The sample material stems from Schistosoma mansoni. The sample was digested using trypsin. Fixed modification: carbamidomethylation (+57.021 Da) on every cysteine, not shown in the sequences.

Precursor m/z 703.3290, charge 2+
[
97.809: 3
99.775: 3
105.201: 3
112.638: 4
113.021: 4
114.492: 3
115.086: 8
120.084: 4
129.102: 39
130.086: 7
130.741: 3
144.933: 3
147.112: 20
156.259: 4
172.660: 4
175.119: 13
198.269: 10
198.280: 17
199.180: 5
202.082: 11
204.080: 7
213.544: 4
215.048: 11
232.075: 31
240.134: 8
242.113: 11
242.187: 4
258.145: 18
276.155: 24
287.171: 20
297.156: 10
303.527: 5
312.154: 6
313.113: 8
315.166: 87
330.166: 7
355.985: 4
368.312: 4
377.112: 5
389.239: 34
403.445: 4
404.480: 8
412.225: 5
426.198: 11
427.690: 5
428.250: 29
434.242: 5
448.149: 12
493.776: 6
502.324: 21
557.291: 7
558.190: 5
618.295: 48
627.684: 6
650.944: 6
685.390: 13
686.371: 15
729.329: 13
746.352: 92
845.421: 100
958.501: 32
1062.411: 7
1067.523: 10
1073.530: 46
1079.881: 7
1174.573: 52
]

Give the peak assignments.
175.119  y1
618.295  y5
746.352  y6
845.421  y7
958.501  y8
1073.530  y9
1174.573  y10
232.075  b2
448.149  b4
729.329  y6-NH3
204.080  a2
297.156  int(VQS-H2O)
312.154  int(TDI-H2O)
315.166  int(VQS)
330.166  int(TDI)
377.112  int(CTD)
428.250  int(IVQS)

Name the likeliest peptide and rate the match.
ACTDIVQSQNNR (confidence 0.99)

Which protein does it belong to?
Translation initiation factor eIF2B subunit delta (A0A5K4EVN4), residues 90 to 101 (not unique: other genes encoding it, 2).

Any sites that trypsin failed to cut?
No missed sites.

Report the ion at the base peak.
The signal at m/z 845.421 is annotated y7: the last 7 residues (VQSQNNR), charge 1+.